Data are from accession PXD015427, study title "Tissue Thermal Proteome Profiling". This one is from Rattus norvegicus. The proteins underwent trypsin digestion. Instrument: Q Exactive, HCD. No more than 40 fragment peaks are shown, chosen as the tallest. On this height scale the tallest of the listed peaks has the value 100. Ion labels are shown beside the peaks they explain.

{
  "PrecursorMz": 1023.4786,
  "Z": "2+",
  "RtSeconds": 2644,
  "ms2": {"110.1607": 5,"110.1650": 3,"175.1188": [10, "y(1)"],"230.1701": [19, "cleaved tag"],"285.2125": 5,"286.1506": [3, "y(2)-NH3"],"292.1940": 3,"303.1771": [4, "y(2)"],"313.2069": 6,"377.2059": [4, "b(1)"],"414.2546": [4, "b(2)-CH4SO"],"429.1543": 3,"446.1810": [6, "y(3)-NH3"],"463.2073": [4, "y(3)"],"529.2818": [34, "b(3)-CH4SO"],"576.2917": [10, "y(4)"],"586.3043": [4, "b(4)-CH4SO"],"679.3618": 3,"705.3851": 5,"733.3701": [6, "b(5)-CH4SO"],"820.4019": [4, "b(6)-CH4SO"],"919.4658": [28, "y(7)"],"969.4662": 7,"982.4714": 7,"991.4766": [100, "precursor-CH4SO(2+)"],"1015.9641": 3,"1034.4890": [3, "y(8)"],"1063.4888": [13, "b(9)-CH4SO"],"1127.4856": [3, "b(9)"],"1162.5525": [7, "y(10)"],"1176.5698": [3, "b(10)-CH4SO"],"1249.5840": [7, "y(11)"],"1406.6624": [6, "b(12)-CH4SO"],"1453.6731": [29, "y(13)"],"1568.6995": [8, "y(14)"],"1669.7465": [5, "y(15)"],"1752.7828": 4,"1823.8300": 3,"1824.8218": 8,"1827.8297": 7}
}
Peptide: (+229.16)-M(+15.99)TN(+0.98)GFSGADLTEIC(+57.02)QR (0.99)
Mods: a TMT 6/10/11-plex tag on the N-terminus, oxidation on M1, deamidation on N3 and carbamidomethylation on C14; Formula: C81[13C]4H137N22[15N]O31S2; Explained intensity: 82%; Cleavages seen: 11 of 15; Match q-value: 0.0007; From protein: Transitional endoplasmic reticulum ATPase (Vcp, P46462); Position in protein: 678-693; Taxon: Rattus norvegicus; Measured neutral mass: 2044.943 Da; Order not shown by the fragments: G4-F5, G7-A8, L10-E12